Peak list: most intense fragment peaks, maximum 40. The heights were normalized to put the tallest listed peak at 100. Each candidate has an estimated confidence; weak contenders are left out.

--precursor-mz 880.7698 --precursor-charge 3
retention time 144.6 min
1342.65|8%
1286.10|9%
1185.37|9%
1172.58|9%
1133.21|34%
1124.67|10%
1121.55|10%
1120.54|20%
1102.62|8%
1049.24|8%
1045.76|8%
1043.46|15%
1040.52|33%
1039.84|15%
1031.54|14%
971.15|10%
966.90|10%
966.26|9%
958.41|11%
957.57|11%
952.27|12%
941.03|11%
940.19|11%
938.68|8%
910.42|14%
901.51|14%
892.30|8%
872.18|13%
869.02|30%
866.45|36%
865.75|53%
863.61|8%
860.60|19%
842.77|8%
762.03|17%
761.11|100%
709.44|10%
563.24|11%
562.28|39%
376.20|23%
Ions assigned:
- y1, 376.20
- y2, 562.28
- y3, 709.44
- y13^2+, 842.77
- y14^2+, 892.30
- b4, 761.11
- b8, 1185.37
- b16^2+, 966.90
- b17^2+, 1039.84
- b18^2+, 1133.21
- a7, 1043.46
- b6 or b16-H2O^2+, 957.57
- y2 isotope, 563.24
- b4 isotope, 762.03
Ranking: {"[TMT6plex]-ESWEPVNNGSGTSEDLFWK[TMT6plex]": "90%"}
Modifications: a TMT 6/10/11-plex tag on the N-terminus and a TMT 6/10/11-plex tag on K19 | Elemental formula: C113[13C]8H176N26[15N]2O38 | Mass error: -1.3 ppm | Share of listed intensity explained: 44% | Bond coverage: 7 of 18 | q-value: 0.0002 | Order taken from the database: E1-E4, G9-L16

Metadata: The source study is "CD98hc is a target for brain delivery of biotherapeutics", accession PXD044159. Organism(s): Homo sapiens. Enzyme: trypsin. How were the spectra acquired? On Orbitrap Fusion, using CID. MS2 resolution: low (0.5 m/z tolerance).